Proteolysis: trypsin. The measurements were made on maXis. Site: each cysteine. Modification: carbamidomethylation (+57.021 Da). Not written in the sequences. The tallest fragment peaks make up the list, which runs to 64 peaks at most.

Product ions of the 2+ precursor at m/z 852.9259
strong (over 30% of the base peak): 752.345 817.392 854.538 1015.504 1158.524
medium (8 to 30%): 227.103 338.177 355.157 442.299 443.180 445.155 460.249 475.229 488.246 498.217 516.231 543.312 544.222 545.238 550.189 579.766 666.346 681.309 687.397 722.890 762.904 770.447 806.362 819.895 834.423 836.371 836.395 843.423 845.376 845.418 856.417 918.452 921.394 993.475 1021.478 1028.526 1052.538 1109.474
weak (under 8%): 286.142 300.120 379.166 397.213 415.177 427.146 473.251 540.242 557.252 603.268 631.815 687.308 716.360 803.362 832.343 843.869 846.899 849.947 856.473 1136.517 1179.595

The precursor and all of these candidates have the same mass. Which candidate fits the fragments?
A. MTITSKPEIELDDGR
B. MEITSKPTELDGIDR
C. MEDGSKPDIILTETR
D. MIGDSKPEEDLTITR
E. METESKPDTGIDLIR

Candidate B, MEITSKPTELDGIDR. A count of matched b and y ions gives 1 for A, 7 for B, 1 for C, 0 for D and 2 for E.

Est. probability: 99%
Peak annotations:
y4	460.249
b4	475.229
y12^2	666.346
y13^2	722.890
y7	817.392
y8	918.452
y9	1015.504